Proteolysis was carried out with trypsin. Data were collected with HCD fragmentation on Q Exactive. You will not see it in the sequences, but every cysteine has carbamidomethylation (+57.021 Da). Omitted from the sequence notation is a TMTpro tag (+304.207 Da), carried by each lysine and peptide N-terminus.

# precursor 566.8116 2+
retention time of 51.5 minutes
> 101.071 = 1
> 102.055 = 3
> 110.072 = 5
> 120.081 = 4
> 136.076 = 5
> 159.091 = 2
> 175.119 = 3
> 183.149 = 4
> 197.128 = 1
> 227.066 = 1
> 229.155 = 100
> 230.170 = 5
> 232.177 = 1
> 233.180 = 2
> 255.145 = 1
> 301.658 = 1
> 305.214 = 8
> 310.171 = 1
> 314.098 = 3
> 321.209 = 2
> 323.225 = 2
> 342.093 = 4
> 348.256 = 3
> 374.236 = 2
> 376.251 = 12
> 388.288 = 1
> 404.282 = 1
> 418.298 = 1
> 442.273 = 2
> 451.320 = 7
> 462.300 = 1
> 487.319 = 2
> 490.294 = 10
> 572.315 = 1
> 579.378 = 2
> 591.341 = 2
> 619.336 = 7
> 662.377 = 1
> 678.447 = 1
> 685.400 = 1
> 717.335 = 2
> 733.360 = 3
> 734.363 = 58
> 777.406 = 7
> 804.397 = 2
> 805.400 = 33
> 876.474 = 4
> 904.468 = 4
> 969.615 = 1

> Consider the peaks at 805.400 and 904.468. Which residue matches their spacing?
Observed 99.068, residue mass 99.068, matched to valine (V).

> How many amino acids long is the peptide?
Residues: 8.

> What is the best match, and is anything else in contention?
  ANEDAVPL | near certain, 98%

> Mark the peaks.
[(102.055, "E immonium"), (197.128, "VP internal"), (229.155, "y2"), (305.214, "cleaved tag"), (348.256, "a1"), (376.251, "b1"), (462.300, "a2"), (490.294, "b2"), (591.341, "a3"), (619.336, "b3"), (717.335, "b4-NH3"), (734.363, "b4"), (777.406, "a5"), (805.400, "b5"), (876.474, "a6"), (904.468, "b6")]